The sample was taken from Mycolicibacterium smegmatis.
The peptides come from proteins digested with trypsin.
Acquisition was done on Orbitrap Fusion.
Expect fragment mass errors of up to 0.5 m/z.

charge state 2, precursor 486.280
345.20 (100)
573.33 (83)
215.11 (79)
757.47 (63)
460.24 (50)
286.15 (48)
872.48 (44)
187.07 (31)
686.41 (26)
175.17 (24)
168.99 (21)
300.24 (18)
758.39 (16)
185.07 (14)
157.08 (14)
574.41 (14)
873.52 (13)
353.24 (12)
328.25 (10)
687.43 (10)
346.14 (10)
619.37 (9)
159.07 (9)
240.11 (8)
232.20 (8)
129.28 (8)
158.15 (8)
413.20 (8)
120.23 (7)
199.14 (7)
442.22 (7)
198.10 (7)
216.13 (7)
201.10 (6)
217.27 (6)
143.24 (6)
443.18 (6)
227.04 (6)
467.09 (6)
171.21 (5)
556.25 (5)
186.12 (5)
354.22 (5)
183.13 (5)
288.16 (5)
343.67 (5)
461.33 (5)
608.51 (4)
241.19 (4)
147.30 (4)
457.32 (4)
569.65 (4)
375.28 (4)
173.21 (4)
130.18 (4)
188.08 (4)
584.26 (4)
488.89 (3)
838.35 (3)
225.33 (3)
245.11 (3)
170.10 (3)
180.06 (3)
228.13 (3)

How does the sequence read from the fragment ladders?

Precursor (2+) at m/z 486.280: neutral mass 970.545 Da.

y series (read from the C-terminus; start 19.018, water plus a proton):
y1 175.17: +156.15 = R
y2 232.20: +57.03 = G
y3 345.20: +113.00 = L/I
y4 460.24: +115.04 = D
y5 573.33: +113.09 = L/I
y6 686.41: +113.08 = L/I
y7 757.47: +71.06 = A
y8 872.48: +115.01 = D
Last y -> MH+ (whole peptide): 99.07 = V

We read the b series from the N-terminus, starting from a proton (1.007):
b2 215.11: +214.10 = a gap, perhaps D + V, or L/I + T
b3 286.15: +71.04 = A

VDALLDLGR is the matched peptide, and its calculated mass is 970.545 Da. The mass differences alone cannot distinguish L from I.

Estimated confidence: 99%
Peak annotations: 175.17 y1; 232.20 y2; 345.20 y3; 460.24 y4; 573.33 y5; 686.41 y6; 757.47 y7; 872.48 y8; 215.11 b2; 286.15 b3; 157.08 y1-H2O; 328.25 y3-NH3; 442.22 y4-H2O; 556.25 y5-NH3; 187.07 a2; 461.33 y4 13C; 574.41 y5 13C; 687.43 y6 13C; 758.39 y7 13C; 873.52 y8 13C